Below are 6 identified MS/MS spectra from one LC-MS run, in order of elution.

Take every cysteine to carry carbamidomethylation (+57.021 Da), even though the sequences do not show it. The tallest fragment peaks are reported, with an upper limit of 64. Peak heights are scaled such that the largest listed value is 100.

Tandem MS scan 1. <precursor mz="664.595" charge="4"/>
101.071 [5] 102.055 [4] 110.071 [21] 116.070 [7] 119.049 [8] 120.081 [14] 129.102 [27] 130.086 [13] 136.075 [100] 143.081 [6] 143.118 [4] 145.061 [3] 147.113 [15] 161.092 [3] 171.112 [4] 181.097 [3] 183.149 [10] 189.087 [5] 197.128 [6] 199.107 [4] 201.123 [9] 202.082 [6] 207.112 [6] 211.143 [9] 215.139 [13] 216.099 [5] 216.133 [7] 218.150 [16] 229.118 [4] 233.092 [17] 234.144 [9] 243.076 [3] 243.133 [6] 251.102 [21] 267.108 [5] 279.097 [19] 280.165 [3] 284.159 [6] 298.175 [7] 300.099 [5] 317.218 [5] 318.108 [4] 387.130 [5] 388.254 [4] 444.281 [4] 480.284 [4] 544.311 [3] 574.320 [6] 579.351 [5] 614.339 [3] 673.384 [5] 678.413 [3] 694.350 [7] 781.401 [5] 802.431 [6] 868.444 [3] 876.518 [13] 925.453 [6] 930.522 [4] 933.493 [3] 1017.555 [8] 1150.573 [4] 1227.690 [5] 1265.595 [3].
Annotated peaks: 147.113 -> y1 +K, 218.150 -> y2 +A, 317.218 -> y3 +V, 388.254 -> y4 +A, 574.320 -> y6 +GE, 673.384 -> y7 +V, 802.431 -> y8 +E, 930.522 -> y9 +K, 1017.555 -> y10 +S, 1227.690 -> y12 +PL, 279.097 -> b2 +YD, 129.102 -> y1-H2O, 130.086 -> y1-NH3, 201.123 -> y2-NH3, 251.102 -> a2, 143.118 -> int(AV-CO), 145.061 -> int(SG), 171.112 -> int(AV), 183.149 -> int(PL-CO), 202.082 -> int(SN), 211.143 -> int(PL), 215.139 -> int(EI-CO), 216.099 -> int(ASG), 216.133 -> int(SK), 229.118 -> int(DL), 243.133 -> int(EI), 267.108 -> int(HE), 280.165 -> int(PLS-H2O), 298.175 -> int(PLS), 102.055 -> Imm-E, 110.071 -> Imm-H, 136.075 -> Imm-Y
Peptide matches:
#1 YDLSNLHEIASGGAPLSKEVGEAVAK - 90%
Neutral mass: 2654.351 Da

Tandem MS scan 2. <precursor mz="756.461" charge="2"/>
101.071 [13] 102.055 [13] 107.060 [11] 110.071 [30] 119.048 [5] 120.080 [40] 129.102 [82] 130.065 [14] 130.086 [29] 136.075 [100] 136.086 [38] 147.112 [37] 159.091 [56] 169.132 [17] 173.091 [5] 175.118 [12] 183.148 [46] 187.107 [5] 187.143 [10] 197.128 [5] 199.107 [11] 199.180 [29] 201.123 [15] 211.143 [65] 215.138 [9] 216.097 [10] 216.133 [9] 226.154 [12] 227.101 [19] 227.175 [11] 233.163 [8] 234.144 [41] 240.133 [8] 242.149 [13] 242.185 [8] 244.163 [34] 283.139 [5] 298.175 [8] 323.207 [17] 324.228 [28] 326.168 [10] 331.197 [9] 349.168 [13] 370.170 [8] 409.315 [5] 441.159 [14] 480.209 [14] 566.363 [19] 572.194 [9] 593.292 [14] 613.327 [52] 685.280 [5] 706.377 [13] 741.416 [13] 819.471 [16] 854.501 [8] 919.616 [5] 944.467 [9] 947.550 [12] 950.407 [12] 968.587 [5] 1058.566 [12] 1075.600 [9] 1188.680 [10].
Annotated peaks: 147.112 -> y1 +K, 234.144 -> y2 +S, 349.168 -> y3 +D, 480.209 -> y4 +M, 593.292 -> y5 +I, 706.377 -> y6 +I, 819.471 -> y7 +I, 947.550 -> y8 +K, 1075.600 -> y9 +Q, 1188.680 -> y10 +I, 211.143 -> b2 +LP, 324.228 -> b3 +I, 919.616 -> b8, 129.102 -> y1-H2O, 130.086 -> y1-NH3, 216.133 -> y2-H2O, 1058.566 -> y9-NH3, 183.148 -> a2, 101.071 -> Imm-Q
Peptide matches:
#1 LPIIQKIIIMDSK - 99%
Neutral mass: 1510.907 Da

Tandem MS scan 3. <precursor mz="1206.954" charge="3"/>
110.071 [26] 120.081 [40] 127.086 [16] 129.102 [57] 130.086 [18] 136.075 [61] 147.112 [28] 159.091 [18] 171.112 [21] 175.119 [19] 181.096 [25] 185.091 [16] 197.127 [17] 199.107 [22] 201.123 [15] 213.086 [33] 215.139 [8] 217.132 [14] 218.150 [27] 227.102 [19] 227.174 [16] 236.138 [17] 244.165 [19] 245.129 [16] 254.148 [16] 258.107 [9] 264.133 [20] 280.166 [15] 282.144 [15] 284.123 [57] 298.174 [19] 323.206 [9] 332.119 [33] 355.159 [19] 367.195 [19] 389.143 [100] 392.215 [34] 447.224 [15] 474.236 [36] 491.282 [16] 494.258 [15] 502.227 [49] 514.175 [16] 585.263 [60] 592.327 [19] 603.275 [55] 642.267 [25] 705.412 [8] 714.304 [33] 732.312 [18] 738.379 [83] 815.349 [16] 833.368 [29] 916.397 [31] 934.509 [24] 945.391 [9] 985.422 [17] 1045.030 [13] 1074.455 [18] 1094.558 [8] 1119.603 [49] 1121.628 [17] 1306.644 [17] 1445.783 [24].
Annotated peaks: 147.112 -> y1 +K, 218.150 -> y2 +A, 494.258 -> y4 +FE, 738.379 -> y6 +PF, 1121.628 -> y10, 1094.558 -> y21^2, 332.119 -> b3 +(pyro)-QGY, 389.143 -> b4 +G, 502.227 -> b5 +L, 603.275 -> b6 +T, 732.312 -> b7 +E, 833.368 -> b8 +T, 129.102 -> y1-H2O, 130.086 -> y1-NH3, 201.123 -> y2-NH3, 585.263 -> b6-H2O, 714.304 -> b7-H2O, 815.349 -> b8-H2O, 916.397 -> b9-H2O, 1074.455 -> b11-H2O, 171.112 -> int(GL), 181.096 -> int(TP-H2O), 197.127 -> int(VP), 199.107 -> int(TP), 215.139 -> int(LT), 217.132 -> int(PF-CO), 227.102 -> int(PE), 227.174 -> int(IL), 245.129 -> int(PF), 284.123 -> int(PEG), 514.175 -> int(PEGDD), 642.267 -> int(PEGDDK), 120.081 -> Imm-F, 136.075 -> Imm-Y
Peptide matches:
#1 (pyro)-QGYGLTETTSAILITPEGDDKPGAVGKVVPFFEAK - 90%
Neutral mass: 3617.840 Da

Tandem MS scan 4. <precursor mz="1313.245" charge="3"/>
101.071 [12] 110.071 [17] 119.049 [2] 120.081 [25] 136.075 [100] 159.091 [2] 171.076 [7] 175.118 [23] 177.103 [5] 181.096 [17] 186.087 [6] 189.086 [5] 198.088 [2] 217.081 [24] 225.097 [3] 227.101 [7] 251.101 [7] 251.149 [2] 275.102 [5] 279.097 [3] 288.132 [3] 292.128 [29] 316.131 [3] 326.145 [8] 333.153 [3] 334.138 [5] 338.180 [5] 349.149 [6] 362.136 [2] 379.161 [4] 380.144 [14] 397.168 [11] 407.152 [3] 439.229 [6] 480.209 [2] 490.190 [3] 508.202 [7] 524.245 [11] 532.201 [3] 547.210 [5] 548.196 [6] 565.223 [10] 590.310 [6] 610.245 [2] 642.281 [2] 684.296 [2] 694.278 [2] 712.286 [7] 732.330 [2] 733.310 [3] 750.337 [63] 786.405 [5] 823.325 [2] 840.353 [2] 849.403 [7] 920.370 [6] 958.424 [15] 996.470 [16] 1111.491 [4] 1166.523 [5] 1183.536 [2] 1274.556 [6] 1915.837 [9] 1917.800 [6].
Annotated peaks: 175.118 -> y1 +R, 524.245 -> y4 +SFD, 750.337 -> y6 +PE, 849.403 -> y7 +V, 996.470 -> y8 +F, 1111.491 -> y9 +D, 1274.556 -> y10 +Y, 1915.837 -> y16, 958.424 -> y16^2, 217.081 -> b2 +TD, 380.144 -> b3 +Y, 508.202 -> b4 +Q, 565.223 -> b5 +G, 712.286 -> b6 +F, 840.353 -> b7 +Q, 732.330 -> y6-H2O, 733.310 -> y6-NH3, 362.136 -> b3-H2O, 490.190 -> b4-H2O, 547.210 -> b5-H2O, 548.196 -> b5-NH3, 694.278 -> b6-H2O, 823.325 -> b7-NH3, 189.086 -> a2, 480.209 -> a4, 684.296 -> a6, 186.087 -> int(QG), 225.097 -> int(SH), 227.101 -> int(PE), 251.101 -> int(DY-CO), 251.149 -> int(HL), 279.097 -> int(DY), 292.128 -> int(YQ), 326.145 -> int(TSH), 333.153 -> int(QGF), 338.180 -> int(SHL), 349.149 -> int(YQG), 407.152 -> int(DYQ), 439.229 -> int(TSHL), 642.281 -> int(PPGFNE), 101.071 -> Imm-Q, 110.071 -> Imm-H, 120.081 -> Imm-F, 136.075 -> Imm-Y
Peptide matches:
#1 TDYQGFQSM(ox)YTFVTSHLPPGFNEYDFVPESFDR - 90%
Neutral mass: 3936.713 Da

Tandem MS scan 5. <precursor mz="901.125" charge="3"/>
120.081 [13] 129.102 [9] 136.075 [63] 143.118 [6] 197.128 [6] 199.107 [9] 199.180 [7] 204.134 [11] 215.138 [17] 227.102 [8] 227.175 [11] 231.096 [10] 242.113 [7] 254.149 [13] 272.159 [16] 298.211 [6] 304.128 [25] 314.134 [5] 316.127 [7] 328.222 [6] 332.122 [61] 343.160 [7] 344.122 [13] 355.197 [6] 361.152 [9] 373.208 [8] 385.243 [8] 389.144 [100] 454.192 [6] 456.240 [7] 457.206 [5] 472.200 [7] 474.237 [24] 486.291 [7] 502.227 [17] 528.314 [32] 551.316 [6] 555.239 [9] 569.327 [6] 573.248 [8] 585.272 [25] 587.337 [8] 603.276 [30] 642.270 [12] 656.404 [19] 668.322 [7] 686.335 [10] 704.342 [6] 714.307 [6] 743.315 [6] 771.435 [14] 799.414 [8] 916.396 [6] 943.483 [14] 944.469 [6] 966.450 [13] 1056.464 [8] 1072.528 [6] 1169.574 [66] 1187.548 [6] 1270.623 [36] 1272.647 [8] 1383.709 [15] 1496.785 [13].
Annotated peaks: 204.134 -> y2 +GK, 528.314 -> y6, 656.404 -> y7 +K, 771.435 -> y8 +D, 943.483 -> y10 +GD, 1072.528 -> y11 +E, 1169.574 -> y12 +P, 1270.623 -> y13 +T, 1383.709 -> y14 +I, 1496.785 -> y15 +L, 332.122 -> b3 +(pyro)-QGY, 389.144 -> b4 +G, 502.227 -> b5 +L, 603.276 -> b6 +T, 129.102 -> y1-H2O, 585.272 -> b6-H2O, 714.307 -> b7-H2O, 916.396 -> b9-H2O, 1187.548 -> b12-H2O, 304.128 -> a3, 361.152 -> a4, 474.237 -> a5, 197.128 -> int(LT-H2O), 199.107 -> int(TP), 199.180 -> int(IL-CO), 215.138 -> int(LT), 227.102 -> int(PE), 227.175 -> int(IL), 231.096 -> int(TE), 254.149 -> int(GLT-H2O), 272.159 -> int(GLT), 298.211 -> int(AIL), 328.222 -> int(LIT), 373.208 -> int(TSAI), 385.243 -> int(SAIL), 642.270 -> int(PEGDDK), 136.075 -> Imm-Y
Peptide matches:
#1 (pyro)-QGYGLTETTSAILITPEGDDKPGAVGK - 99%
Neutral mass: 2700.353 Da

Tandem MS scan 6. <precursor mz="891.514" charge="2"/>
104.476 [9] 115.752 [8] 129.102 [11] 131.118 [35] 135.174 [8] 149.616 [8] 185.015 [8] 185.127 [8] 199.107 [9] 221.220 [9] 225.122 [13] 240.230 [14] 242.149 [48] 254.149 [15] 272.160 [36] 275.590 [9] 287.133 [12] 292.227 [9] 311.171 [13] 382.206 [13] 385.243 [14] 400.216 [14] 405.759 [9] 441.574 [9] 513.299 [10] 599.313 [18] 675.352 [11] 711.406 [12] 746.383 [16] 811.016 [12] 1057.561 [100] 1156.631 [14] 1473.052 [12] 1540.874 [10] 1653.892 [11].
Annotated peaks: 599.313 -> y5, 746.383 -> y6 +F, 1057.561 -> y9 +PTL, 1156.631 -> y10 +V, 1540.874 -> y14, 242.149 -> b2 +IQ, 400.216 -> b4 +SA, 513.299 -> b5 +L, 129.102 -> y1-H2O, 225.122 -> b2-NH3, 311.171 -> b3-H2O, 382.206 -> b4-H2O, 185.127 -> int(AL), 199.107 -> int(PT), 254.149 -> int(SAL-H2O), 272.160 -> int(SAL), 287.133 -> int(QSA), 385.243 -> int(SALL)
Peptide matches:
#1 IQSALLVPTLFSFFAK - 90%
Neutral mass: 1781.013 Da

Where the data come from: Digestion protease: trypsin. Acquisition details: instrument Q Exactive, fragmentation HCD.